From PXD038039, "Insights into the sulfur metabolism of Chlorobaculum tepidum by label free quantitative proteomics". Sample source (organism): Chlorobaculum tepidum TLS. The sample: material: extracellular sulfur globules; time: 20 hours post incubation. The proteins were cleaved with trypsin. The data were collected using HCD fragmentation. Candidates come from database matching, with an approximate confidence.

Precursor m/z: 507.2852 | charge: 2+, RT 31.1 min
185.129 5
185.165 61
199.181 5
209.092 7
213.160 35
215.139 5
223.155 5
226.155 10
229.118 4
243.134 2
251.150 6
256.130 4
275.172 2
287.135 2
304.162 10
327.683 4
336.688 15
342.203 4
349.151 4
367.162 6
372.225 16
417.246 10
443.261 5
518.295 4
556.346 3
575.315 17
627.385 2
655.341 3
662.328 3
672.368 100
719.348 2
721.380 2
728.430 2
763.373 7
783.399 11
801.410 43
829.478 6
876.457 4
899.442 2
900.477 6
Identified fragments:
y2 +ER 304.162
y3 +I 417.246
y4 +T 518.295
y5 +G 575.315
y6 +P 672.368
y6^2 336.688
y7 +E 801.410
y8 +V 900.477
b2 +LV 213.160
b3 +E 342.203
y2-17 287.135
y6-17 655.341
y6-18^2 327.683
y7-18 783.399
a2 185.165
int. TI 215.139
int. VE 229.118
int. IE 243.134
int. PGT 256.130
Possible sequences: {"LVEPGTIER": "99%"}
Calculated monoisotopic mass: 1012.5553 Da; Mass error: +0.5 ppm; Intensity explained: 76%; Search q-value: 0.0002; Source protein: Phenylacetate-coenzyme A ligase (paaK, Q8KG56); Residues: 410-418; Observed mass: 1012.556 Da